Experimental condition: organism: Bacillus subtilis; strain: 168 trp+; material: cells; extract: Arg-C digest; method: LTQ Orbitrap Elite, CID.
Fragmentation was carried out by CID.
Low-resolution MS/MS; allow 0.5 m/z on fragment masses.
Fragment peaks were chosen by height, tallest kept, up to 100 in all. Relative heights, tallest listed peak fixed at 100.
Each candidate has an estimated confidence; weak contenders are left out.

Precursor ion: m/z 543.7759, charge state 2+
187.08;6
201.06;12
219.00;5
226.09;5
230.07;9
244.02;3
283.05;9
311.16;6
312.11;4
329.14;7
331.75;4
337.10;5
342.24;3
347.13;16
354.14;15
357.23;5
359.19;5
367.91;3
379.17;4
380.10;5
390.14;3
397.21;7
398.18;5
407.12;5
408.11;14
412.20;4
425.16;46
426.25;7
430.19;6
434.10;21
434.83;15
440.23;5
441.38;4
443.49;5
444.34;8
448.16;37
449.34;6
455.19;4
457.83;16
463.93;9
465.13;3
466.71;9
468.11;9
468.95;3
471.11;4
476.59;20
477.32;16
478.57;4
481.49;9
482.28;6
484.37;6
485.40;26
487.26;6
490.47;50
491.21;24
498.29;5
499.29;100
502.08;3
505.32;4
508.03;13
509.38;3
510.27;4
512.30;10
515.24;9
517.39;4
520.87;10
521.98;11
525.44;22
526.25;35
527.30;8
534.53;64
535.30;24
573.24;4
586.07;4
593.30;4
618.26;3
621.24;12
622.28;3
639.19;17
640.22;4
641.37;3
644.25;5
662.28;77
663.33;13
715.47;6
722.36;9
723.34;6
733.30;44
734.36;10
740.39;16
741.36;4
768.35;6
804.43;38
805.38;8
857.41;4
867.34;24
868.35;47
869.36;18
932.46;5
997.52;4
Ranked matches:
  GPQAAN[Deamidated]VTKEA	95%
Mods: deamidation on N6
Monoisotopic mass: 1085.5353 Da
Error: +1.8 ppm
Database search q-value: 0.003
Observed mass: 1085.537 Da
Residues whose order the peaks leave open: N6-V7
Fragment matches:
219.00 y2
347.13 y3
448.16 y4
662.28 y6
733.30 y7
804.43 y8
932.46 y9
466.71 y9^2+
515.24 y10^2+
283.05 b3
354.14 b4
425.16 b5
639.19 b7
740.39 b8
868.35 b9
434.83 b9^2+
997.52 b10
499.29 b10^2+
201.06 y2-18
329.14 y3-18
430.19 y4-18
644.25 y6-18
337.10 b4-17
407.12 b5-18
408.11 b5-17
621.24 b7-18
722.36 b8-18
397.21 a5
534.53 precursor-18^2+
426.25 b5 M+1
449.34 y4 M+1
640.22 b7 M+1
663.33 y6 M+1
734.36 y7 M+1
741.36 b8 M+1
805.38 y8 M+1
869.36 b9 M+1